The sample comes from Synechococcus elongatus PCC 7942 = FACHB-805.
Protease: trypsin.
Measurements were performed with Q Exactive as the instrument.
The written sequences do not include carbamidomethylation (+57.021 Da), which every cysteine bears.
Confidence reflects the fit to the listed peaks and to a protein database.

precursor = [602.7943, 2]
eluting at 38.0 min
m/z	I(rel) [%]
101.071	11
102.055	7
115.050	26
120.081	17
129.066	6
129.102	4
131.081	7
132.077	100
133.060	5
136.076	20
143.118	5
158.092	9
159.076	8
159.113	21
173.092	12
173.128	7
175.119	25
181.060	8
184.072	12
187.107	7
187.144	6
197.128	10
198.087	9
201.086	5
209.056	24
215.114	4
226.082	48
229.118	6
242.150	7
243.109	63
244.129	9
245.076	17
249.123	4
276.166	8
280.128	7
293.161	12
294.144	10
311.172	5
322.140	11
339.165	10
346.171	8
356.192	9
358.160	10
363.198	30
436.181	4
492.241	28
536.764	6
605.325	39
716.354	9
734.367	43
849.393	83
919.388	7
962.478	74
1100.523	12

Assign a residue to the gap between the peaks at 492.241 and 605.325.
A gap of 113.084 fits leucine or isoleucine (L/I), residue mass 113.084.

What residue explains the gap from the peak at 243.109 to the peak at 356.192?
The interval measures 113.083 and matches leucine or isoleucine (L/I), residue mass 113.084.

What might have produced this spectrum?
NQLDELESTR - firm

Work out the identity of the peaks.
y1+ = 175.119; y2+ = 276.166; y3+ = 363.198; y4+ = 492.241; y5+ = 605.325; y6+ = 734.367; y7+ = 849.393; y8+ = 962.478; b2+ = 243.109; b3+ = 356.192; y1-NH3+ = 158.092; y3-NH3+ = 346.171; y6-H2O+ = 716.354; y9-H2O++ = 536.764; b2-NH3+ = 226.082; b3-NH3+ = 339.165; a2+ = 215.114; LD internal = 229.118; QL internal = 242.150; DE internal = 245.076; LDE internal = 358.160; imm(Q) = 101.071; imm(E) = 102.055